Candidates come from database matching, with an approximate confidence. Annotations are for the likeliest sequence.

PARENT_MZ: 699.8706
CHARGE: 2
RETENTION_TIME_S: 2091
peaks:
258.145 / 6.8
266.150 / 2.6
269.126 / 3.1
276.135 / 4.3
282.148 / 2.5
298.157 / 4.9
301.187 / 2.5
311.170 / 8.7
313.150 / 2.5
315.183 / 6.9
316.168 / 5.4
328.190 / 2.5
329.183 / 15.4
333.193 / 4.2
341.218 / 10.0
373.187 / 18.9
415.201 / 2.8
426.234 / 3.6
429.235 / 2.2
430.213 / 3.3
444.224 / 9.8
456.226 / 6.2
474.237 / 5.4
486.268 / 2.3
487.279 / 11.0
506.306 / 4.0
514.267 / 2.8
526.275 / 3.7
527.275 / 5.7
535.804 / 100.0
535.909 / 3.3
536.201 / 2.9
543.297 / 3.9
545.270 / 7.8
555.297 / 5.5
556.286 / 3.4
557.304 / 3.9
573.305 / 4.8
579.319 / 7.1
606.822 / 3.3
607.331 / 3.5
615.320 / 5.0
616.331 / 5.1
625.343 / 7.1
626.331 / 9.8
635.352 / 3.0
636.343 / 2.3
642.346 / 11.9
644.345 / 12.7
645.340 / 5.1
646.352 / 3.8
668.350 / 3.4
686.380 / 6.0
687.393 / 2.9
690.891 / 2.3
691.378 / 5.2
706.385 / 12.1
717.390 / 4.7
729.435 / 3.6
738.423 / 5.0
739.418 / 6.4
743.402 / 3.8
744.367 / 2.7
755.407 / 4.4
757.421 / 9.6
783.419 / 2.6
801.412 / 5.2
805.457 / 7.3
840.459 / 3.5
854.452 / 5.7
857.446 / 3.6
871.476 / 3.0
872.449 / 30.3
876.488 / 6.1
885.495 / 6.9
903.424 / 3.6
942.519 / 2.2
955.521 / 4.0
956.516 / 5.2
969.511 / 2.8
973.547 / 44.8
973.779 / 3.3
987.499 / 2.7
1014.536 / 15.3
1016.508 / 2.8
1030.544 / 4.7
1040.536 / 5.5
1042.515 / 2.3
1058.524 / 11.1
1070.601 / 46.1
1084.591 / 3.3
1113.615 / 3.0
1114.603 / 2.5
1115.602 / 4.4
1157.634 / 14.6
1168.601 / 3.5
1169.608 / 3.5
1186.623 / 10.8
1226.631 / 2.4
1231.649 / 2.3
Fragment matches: 298.157 (b3-H2O+) | 311.170 (int QTV-H2O) | 316.168 (b3+) | 329.183 (int QTV) | 341.218 (y3+) | 373.187 (int PFQ) | 429.235 (int TVLD) | 444.224 (b4+) | 474.237 (int PFQT) | 514.267 (int VLDW) | 545.270 (b5+) | 573.305 (int PFQTV) | 606.822 (y10-H2O++) | 626.331 (b6-H2O+) | 642.346 (b11++) | 644.345 (b6+) | 739.418 (b7-H2O+) | 755.407 (y6+) | 757.421 (b7+) | 872.449 (b8+) | 955.521 (y8+) | 1058.524 (b9+) | 1168.601 (b10-H2O+) | 1169.608 (b10-NH3+) | 1186.623 (b10+)
Rank 1: APFQTVLDWKPP
Match confidence: high, 85%
Modified residues: none; Elemental formula: C68H99N15O17; Precursor error: -5.5 ppm; Explained intensity: 30%; Bond coverage: 9 of 11; Protein: Acetyl-coenzyme A synthetase (acsA, Q1D984); Organism: Myxococcus xanthus

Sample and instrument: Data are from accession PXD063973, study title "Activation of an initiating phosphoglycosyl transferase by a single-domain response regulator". Organism(s): Myxococcus xanthus DK 1622. The proteins underwent trypsin digestion. Instrument: Orbitrap Exploris 480; fragmentation: HCD.